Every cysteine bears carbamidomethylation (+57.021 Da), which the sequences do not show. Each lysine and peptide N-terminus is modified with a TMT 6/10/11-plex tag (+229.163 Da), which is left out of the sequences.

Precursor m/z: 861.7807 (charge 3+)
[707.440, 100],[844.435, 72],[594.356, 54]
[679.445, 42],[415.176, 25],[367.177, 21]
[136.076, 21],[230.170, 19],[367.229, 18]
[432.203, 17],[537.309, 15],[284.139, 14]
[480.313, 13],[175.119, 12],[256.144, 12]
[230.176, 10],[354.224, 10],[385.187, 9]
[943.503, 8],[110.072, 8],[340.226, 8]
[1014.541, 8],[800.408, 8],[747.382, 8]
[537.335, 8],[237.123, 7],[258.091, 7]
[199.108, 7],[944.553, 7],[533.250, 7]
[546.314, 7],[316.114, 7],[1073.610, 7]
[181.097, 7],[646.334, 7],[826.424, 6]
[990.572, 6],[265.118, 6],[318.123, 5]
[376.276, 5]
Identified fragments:
175.119: y1+
432.203: y3+
533.250: y4+
646.334: y5+
747.382: y6+
844.435: y7+
943.503: y8+
1014.541: y9+
367.229: b1+
480.313: b2+
537.335: b3+
594.356: b4+
707.440: b5+
354.224: b5++
990.572: b7+
546.314: b8++
318.123: y2-NH3+
415.176: y3-NH3+
826.424: y7-H2O+
1073.610: b8-H2O+
537.309: b8-H2O++
679.445: a5+
181.097: PT-H2O internal
199.108: PT internal
237.123: TY-CO internal
256.144: PW-CO internal
258.091: PC internal
265.118: TY internal
284.139: PW internal
316.114: AED internal
367.177: PWT-H2O internal
385.187: PWT internal
110.072: imm(H)
136.076: imm(Y)
230.170: intact tag
Sequence: HLGGIPWTYAEDAVPTLTPCR
Match probability: 0.99
Could also be: none found
PTMs: only the fixed ones
Bond coverage: 15 of 20
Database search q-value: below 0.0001
Protein: Cytochrome b-c1 complex subunit 1, mitochondrial (UQCRC1, P31930)
Protein's organism: Homo sapiens
Observed mass: 2582.320 Da
Order taken from the database: P6-W7, Y9-D12, P19-C20

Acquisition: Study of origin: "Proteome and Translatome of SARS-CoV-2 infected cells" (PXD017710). The sample originates from Homo sapiens. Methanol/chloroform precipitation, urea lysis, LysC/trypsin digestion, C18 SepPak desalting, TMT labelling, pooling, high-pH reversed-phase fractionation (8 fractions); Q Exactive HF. Sample details: run type: fraction series; material: cells; fraction: 7. Digestion: trypsin. Recorded with HCD fragmentation (instrument: Q Exactive HF).